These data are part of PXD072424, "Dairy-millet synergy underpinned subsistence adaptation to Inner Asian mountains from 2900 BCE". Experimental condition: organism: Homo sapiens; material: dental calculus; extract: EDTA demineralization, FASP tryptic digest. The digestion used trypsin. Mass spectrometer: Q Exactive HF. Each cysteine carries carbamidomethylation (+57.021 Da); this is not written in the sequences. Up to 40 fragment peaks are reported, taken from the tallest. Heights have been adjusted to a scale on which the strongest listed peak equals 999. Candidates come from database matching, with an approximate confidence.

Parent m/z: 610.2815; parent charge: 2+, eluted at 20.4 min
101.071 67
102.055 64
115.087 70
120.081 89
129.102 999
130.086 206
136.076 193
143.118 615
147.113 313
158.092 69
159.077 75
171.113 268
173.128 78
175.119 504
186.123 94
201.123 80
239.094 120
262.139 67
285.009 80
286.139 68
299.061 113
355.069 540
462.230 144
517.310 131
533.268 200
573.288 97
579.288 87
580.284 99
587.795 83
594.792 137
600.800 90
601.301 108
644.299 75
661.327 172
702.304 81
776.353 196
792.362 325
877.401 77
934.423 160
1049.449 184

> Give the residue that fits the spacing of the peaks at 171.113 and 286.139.
With a residue mass of 115.027, aspartate (D) matches the gap of 115.026.

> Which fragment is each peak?
175.119	y1
462.230	y4
533.268	y5
661.327	y6
776.353	y7
877.401	y8
934.423	y9
1049.449	y10
171.113	b2
286.139	b3
158.092	y1-NH3
644.299	y6-NH3
143.118	a2
101.071	imm. Q

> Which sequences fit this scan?
GLDGTDQATADR
Confidence: firm, 99%
Alternatives: none found

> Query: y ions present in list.
y1, y4, y5, y6, y7, y8, y9 and y10.